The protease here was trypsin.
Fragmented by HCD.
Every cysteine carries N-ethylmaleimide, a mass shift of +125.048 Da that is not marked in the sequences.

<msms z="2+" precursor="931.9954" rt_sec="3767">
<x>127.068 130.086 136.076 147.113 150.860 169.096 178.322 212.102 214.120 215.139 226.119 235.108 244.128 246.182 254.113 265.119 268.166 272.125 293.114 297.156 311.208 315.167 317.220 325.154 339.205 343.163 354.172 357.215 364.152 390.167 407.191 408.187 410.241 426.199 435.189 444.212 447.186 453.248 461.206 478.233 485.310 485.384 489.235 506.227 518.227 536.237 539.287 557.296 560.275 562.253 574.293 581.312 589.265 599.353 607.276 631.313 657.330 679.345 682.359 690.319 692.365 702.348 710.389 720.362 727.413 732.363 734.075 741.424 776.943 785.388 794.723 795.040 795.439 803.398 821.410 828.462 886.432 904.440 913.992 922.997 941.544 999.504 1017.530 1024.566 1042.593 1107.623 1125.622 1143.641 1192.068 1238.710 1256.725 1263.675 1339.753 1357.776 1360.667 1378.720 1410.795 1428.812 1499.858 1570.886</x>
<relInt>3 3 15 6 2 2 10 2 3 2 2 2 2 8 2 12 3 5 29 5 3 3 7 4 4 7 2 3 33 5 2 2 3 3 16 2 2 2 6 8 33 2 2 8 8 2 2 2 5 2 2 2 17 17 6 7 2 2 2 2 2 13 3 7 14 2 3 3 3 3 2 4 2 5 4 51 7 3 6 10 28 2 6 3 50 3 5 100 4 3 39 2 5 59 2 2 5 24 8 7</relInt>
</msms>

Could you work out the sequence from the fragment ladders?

With m/z 931.9954 and charge 2+, the precursor has a neutral mass of 1861.976 Da.

The y series is read from the C-terminus and starts from water plus a proton (19.018):
y1 147.113: +128.095 = K
y2 246.182: +99.069 = V
y3 317.220: +71.038 = A
y5 485.310: +168.090 = a gap, perhaps A + P
y6 599.353: +114.043 = N
y7 727.413: +128.060 = Q
y8 828.462: +101.049 = T
y9 941.544: +113.082 = L/I
y10 1042.593: +101.049 = T
y11 1143.641: +101.048 = T
y12 1256.725: +113.084 = L/I
y13 1357.776: +101.051 = T
y14 1428.812: +71.036 = A
y15 1499.858: +71.046 = A
y16 1570.886: +71.028 = A
MH+ exceeds the last y ion by 292.10, corresponding to a gap, perhaps E + Y

b ladder, starting at 1.007 for a proton, read from the N-terminus:
b2 293.114: +292.107 = a gap, perhaps E + Y
b3 364.152: +71.038 = A
b4 435.189: +71.037 = A
b5 506.227: +71.038 = A
b6 607.276: +101.049 = T
b7 720.362: +113.086 = L/I
b8 821.410: +101.048 = T

These singly charged ions give only part of the sequence: (292.107 Da)AAATLTTLTQN(168.090 Da)AVK. Each L may be isoleucine.

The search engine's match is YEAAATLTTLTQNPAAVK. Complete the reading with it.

- YE: calculated 292.106, observed 292.107
- PA: calculated 168.090, observed 168.090
The whole peptide comes to 1861.979 Da, against 1861.976 measured.

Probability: 0.99
Fragment ions:
1143.641 y11
1357.776 y13
828.462 y8
1042.593 y10
1256.725 y12
485.310 y5
364.152 b3
293.114 b2
941.544 y9
1428.812 y14
599.353 y6
589.265 b6-H2O
435.189 b4
136.076 immonium Y
727.413 y7
702.348 b7-H2O
265.119 a2
922.997 precursor-H2O(2+)
246.182 y2
506.227 b5
478.233 a5
1499.858 y15
1570.886 y16
343.163 internal EAAA
720.362 b7
317.220 y3
147.113 y1
607.276 b6
1017.530 b10-H2O
272.125 internal EAA
1339.753 y13-H2O
803.398 b8-H2O
1125.622 y11-H2O
1410.795 y14-H2O
339.205 internal PAAV
821.410 b8
904.440 b9-H2O
315.167 internal AAAT
130.086 y1-NH3
1238.710 y12-H2O
710.389 y7-NH3
741.424 y15-H2O(2+)
776.943 y16-H2O(2+)
357.215 internal AATL
214.120 internal AAA
692.365 a7
407.191 a4
215.139 internal TL
244.128 internal AAT
226.119 internal AAT-H2O
212.102 internal NP
254.113 internal EAA-H2O
169.096 internal PA